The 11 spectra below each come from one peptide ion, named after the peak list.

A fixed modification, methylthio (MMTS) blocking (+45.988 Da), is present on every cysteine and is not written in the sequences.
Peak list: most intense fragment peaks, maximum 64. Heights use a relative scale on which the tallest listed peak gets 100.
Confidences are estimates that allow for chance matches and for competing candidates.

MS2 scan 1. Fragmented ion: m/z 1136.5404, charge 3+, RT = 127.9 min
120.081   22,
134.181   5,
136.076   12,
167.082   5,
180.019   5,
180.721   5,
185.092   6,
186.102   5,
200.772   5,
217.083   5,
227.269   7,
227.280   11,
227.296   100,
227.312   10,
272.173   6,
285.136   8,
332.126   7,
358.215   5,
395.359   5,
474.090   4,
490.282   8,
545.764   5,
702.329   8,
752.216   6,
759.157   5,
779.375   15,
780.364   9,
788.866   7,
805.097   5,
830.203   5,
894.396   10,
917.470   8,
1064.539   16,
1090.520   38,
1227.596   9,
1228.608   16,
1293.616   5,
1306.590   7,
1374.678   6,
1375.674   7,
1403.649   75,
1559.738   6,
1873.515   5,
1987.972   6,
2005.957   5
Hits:
#1 FHPLFQFFYFDSVESLPSEPVDSSDFAPR (confidence 0.90)
Molecular formula: C162H219N35O47
Precursor mass error: +5.0 ppm
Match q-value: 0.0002
Order not fixed by the main ion series: F1-H2, P3-F7, D11-S12, V13-L16, S18-E19, P20-V21, S23-D25, F26-A27, P28-R29
Fragment assignments: 120.081 imm F | 136.076 imm Y | 167.082 internal PS-18 | 185.092 internal PS | 217.083 internal ES | 272.173 y2 | 285.136 b2 | 358.215 internal PLF | 490.282 y4 | 545.764 y10(2+) | 702.329 y13(2+) | 779.375 y7 | 780.364 b12-17(2+) | 788.866 b12(2+) | 894.396 y8 | 917.470 b7 | 1064.539 b8 | 1090.520 y10 | 1227.596 b9 | 1306.590 y12 | 1374.678 b10 | 1375.674 b10 13C | 1403.649 y13

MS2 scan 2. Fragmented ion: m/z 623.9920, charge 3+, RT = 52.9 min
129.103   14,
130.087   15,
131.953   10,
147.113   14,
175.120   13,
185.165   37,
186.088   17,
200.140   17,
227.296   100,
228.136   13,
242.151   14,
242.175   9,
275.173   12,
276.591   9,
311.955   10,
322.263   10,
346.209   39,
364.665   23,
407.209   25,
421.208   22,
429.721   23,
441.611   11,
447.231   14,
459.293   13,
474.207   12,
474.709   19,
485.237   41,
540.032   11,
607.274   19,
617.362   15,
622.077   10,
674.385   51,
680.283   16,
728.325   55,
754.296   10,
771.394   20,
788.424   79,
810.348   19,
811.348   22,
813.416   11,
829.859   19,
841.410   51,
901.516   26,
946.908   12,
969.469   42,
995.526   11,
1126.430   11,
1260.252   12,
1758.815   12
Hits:
#1 KAHMMEIQINGGTIAQK (confidence 0.99)
Molecular formula: C79H136N24O24S2
Precursor mass error: -3.2 ppm
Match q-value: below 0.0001
Order not fixed by the main ion series: K1-A2, H3-E6, G12-T13
Fragment assignments: 129.103 y1-18 | 130.087 y1-17 | 147.113 y1 | 200.140 b2 | 228.136 internal IN | 242.151 internal IQ | 275.173 y2 | 346.209 y3 | 364.665 b6(2+) | 421.208 b7(2+) | 459.293 y4 | 485.237 b8(2+) | 617.362 y6 | 674.385 y7 | 728.325 b6 | 771.394 y8-17 | 788.424 y8 | 813.416 a7 | 841.410 b7 | 901.516 y9 | 969.469 b8

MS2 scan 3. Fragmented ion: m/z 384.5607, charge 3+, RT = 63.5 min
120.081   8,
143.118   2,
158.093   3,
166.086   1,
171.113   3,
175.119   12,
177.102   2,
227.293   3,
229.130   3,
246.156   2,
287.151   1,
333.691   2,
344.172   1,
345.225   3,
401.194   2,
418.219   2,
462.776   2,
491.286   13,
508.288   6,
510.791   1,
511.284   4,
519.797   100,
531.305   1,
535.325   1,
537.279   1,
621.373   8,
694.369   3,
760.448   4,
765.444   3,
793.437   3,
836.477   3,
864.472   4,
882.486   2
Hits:
#1 LGGFRLYVAR (confidence 0.99)
Molecular formula: C54H86N16O12
Precursor mass error: -0.7 ppm
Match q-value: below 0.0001
Order not fixed by the main ion series: F4-R5
Fragment assignments: 120.081 imm F | 143.118 a2 | 158.093 y1-17 | 171.113 b2 | 175.119 y1 | 229.130 y2-17 | 246.156 y2 | 345.225 y3 | 418.219 internal GGFR | 462.776 y7(2+) | 491.286 y8(2+) | 508.288 y4 | 511.284 y9-17(2+) | 519.797 y9(2+) | 531.305 b5 | 621.373 y5 | 760.448 y6-17

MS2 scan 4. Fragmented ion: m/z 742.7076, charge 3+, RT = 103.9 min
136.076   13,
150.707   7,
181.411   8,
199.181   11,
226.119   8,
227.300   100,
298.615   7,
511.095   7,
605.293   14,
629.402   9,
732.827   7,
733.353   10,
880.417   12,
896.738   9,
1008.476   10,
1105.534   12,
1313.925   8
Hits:
#1 LITIFSAPDYPQFQATEER (confidence 0.90)
Molecular formula: C102H152N24O32
Precursor mass error: +0.2 ppm
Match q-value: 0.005
Organism: Arabidopsis thaliana
Order not fixed by the main ion series: L1-Y10, A15-R19
Fragment assignments: 136.076 imm Y | 199.181 a2 | 605.293 y5 | 733.353 y6 | 880.417 y7 | 1008.476 y8 | 1105.534 y9

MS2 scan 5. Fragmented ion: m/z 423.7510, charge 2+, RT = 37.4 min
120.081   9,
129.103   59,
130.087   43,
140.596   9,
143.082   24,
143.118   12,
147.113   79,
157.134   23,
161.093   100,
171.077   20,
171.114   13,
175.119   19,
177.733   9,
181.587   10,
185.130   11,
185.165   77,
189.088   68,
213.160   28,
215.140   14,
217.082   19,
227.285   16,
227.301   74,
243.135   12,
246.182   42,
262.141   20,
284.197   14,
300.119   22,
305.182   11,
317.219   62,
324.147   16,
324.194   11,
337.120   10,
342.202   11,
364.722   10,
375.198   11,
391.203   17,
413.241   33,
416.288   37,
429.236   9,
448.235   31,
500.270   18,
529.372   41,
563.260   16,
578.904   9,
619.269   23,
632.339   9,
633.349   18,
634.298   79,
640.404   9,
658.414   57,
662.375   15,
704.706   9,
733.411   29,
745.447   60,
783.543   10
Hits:
#1 TSEIVAVK (confidence 0.99)
Molecular formula: C37H67N9O13
Precursor mass error: +1.9 ppm
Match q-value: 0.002
Order not fixed by the main ion series: none
Fragment assignments: 129.103 y1-18 | 130.087 y1-17 | 143.118 internal VA-28 | 147.113 y1 | 161.093 a2 | 171.077 b2-18 | 171.114 internal VA | 185.165 internal IV-28 | 189.088 b2 | 213.160 internal IV | 215.140 internal EI-28 | 217.082 internal SE | 243.135 internal EI | 246.182 y2 | 284.197 internal IVA | 300.119 b3-18 | 317.219 y3 | 324.194 internal EIV-18 | 342.202 internal EIV | 413.241 internal EIVA | 416.288 y4 | 429.236 internal SEIV | 529.372 y5 | 640.404 y6-18 | 658.414 y6 | 745.447 y7

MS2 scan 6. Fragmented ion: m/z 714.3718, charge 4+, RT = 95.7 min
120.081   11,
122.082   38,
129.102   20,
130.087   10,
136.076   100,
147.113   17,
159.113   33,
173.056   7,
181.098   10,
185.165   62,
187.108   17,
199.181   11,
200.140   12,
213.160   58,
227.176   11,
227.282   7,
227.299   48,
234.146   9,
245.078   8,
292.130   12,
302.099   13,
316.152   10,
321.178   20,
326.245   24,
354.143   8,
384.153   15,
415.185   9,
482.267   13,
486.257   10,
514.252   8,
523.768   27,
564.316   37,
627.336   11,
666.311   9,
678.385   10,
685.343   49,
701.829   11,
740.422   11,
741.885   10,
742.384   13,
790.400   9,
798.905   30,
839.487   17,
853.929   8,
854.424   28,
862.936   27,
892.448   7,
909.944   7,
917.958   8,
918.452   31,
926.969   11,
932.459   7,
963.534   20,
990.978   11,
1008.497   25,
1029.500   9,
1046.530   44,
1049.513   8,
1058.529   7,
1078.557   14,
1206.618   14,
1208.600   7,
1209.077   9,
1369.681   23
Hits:
#1 LVLLGDEVYQQNIYQDERPFISSK (confidence 0.99)
Molecular formula: C129H200N32O41
Precursor mass error: +1.1 ppm
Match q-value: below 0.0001
Order not fixed by the main ion series: L1-V2, L4-E7, E17-R18, P19-I21
Fragment assignments: 120.081 imm F | 129.102 y1-18 | 130.087 y1-17 | 136.076 imm Y | 147.113 y1 | 173.056 internal GD | 185.165 a2 | 199.181 internal LL-28 | 213.160 b2 | 227.176 internal LL | 234.146 y2 | 245.078 internal DE | 292.130 internal YQ | 302.099 internal GDE | 321.178 y3 | 326.245 b3 | 415.185 internal LGDE | 482.267 y8(2+) | 678.385 y6 | 685.343 y11(2+) | 740.422 b7 | 741.885 y12(2+) | 742.384 y12(2+) 13C | 790.400 y13-17(2+) | 798.905 y13(2+) | 839.487 b8 | 853.929 y14-18(2+) | 854.424 y14-17(2+) | 862.936 y14(2+) | 917.958 y15-18(2+) | 918.452 y15-17(2+) | 926.969 y15(2+) | 963.534 y8 | 1008.497 y16(2+) | 1049.513 y17-17(2+) | 1078.557 y9 | 1206.618 y10 | 1369.681 y11

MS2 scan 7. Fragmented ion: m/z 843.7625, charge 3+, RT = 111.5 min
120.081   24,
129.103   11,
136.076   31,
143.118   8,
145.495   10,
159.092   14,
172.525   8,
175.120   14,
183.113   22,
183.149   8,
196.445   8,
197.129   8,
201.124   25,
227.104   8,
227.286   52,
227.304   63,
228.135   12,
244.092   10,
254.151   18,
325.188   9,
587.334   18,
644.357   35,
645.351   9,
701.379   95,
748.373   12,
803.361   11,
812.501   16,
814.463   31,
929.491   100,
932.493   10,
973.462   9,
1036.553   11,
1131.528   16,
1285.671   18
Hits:
#1 VTAPGGISFEDGIENIDIGGPAMIR (confidence 0.90)
Molecular formula: C110H177N29O37S
Precursor mass error: +3.0 ppm
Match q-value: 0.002
Order not fixed by the main ion series: V1-T2, A3-G12, E14-I16, P21-I24
Fragment assignments: 120.081 imm F | 175.120 y1 | 183.113 b2-18 | 201.124 b2 | 228.135 internal NI | 244.092 internal EN | 254.151 b3-18 | 325.188 internal PGGI | 587.334 y5 | 644.357 y6 | 701.379 y7 | 814.463 y8 | 929.491 y9 | 1131.528 b12 | 1285.671 y12

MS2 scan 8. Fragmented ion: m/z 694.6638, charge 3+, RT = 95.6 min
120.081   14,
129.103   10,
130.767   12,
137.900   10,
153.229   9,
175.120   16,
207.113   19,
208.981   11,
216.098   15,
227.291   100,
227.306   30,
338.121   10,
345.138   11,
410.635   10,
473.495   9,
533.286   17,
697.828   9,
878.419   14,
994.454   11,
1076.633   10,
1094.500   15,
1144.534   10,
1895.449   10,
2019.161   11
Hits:
#1 NTELLSASTATDDMVATWR (confidence 0.90)
Molecular formula: C87H140N24O33S
Precursor mass error: -1.9 ppm
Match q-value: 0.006
Order not fixed by the main ion series: N1-T2, L4-A10, T11-D12, D13-V15, A16-W18
Fragment assignments: 175.120 y1 | 216.098 b2 | 345.138 b3 | 533.286 y4 | 878.419 y7 | 1094.500 y9

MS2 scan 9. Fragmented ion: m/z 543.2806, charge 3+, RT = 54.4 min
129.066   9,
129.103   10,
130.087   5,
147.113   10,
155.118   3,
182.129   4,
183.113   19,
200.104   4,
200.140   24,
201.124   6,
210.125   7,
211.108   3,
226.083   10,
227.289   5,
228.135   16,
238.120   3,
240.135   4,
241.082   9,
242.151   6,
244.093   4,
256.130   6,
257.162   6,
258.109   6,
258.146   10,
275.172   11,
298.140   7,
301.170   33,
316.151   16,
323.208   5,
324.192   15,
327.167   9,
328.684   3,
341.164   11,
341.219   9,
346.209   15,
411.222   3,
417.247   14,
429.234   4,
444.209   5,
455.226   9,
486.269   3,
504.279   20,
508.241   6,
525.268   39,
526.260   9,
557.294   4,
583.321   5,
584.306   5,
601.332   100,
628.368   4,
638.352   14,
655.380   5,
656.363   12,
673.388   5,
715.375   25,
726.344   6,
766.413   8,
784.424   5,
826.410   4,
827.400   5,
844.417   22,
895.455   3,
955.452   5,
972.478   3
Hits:
#1 QVLSDLQENPSAAQK (confidence 0.99)
Molecular formula: C68H114N20O26
Precursor mass error: -0.8 ppm
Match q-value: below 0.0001
Order not fixed by the main ion series: Q1-V2, S4-L6
Fragment assignments: 129.103 y1-18 | 130.087 y1-17 | 147.113 y1 | 183.113 internal LS-18 | 200.104 internal AQ | 200.140 a2 | 201.124 internal LS | 210.125 b2-18 | 211.108 b2-17 | 226.083 internal EN-18 | 228.135 b2 | 238.120 internal PSA-18 | 242.151 internal LQ | 244.093 internal EN | 256.130 internal PSA | 257.162 y2-18 | 258.109 internal QE | 258.146 y2-17 | 275.172 y2 | 298.140 internal LSD-18 | 301.170 y6(2+) | 316.151 internal LSD | 323.208 b3-18 | 324.192 b3-17 | 327.167 internal PSAA | 341.219 b3 | 346.209 y3 | 411.222 b4-17 | 417.247 y4 | 429.234 internal LSDL | 444.209 internal SDLQ | 455.226 internal PSAAQ | 486.269 y5-18 | 504.279 y5 | 525.268 b5-18 | 583.321 y6-18 | 584.306 y6-17 | 601.332 y6 | 628.368 a6 | 638.352 b6-18 | 656.363 b6 | 715.375 y7 | 766.413 b7-18 | 784.424 b7 | 826.410 y8-18 | 827.400 y8-17 | 844.417 y8 | 895.455 b8-18 | 955.452 y9-17 | 972.478 y9

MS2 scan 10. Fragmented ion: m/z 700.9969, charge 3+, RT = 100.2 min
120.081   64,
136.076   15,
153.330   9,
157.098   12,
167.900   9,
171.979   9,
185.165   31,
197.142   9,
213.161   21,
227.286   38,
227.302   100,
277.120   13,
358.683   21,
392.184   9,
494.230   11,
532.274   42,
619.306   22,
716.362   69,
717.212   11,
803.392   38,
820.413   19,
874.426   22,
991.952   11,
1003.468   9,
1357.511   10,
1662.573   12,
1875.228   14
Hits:
#1 VLSEYLDMFEASPSPNSSK (confidence 0.90)
Molecular formula: C92H141N21O33S
Precursor mass error: -1.6 ppm
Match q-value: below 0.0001
Order not fixed by the main ion series: V1-L2, S3-D7, M8-F9, P15-K19
Fragment assignments: 120.081 imm F | 136.076 imm Y | 185.165 a2 | 213.161 b2 | 277.120 internal FE | 358.683 y7(2+) | 392.184 internal YLD | 532.274 y5 | 619.306 y6 | 716.362 y7 | 803.392 y8 | 820.413 b7 | 874.426 y9 | 1003.468 y10

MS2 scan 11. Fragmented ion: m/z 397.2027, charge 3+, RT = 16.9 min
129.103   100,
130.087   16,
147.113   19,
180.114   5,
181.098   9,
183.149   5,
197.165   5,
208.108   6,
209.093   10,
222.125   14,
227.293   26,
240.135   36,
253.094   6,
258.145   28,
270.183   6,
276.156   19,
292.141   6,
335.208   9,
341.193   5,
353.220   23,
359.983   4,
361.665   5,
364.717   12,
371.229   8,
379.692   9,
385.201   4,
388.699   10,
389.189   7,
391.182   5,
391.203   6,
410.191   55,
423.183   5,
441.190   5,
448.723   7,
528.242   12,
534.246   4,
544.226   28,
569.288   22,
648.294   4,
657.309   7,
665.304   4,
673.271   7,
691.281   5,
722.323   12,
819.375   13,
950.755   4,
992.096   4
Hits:
#1 EKLPGHHDEK (confidence 0.99)
Molecular formula: C51H80N16O17
Precursor mass error: -2.1 ppm
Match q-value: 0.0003
Organism: Arabidopsis thaliana
Order not fixed by the main ion series: E1-K2
Fragment assignments: 129.103 y1-18 | 130.087 y1-17 | 147.113 y1 | 240.135 b2-18 | 253.094 internal HD | 258.145 b2 | 276.156 y2 | 292.141 internal PGH | 353.220 b3-18 | 361.665 y6(2+) | 371.229 b3 | 391.182 y3 | 391.203 prec-18(3+) | 410.191 y7(2+) | 448.723 b8-18(2+) | 528.242 y4 | 544.226 internal PGHHD | 665.304 y5 | 673.271 internal PGHHDE | 722.323 y6 | 819.375 y7

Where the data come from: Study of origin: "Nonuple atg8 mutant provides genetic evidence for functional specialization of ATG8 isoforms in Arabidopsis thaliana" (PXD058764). Sample from Arabidopsis thaliana. Recorded for this sample: strain: Col-0; material: seedlings, 7-day-old; extract: streptavidin pull-down of biotinylated proteins, on-bead trypsin digest. Digest: trypsin. Fragmentation by HCD; spectra measured on Orbitrap Exploris 480.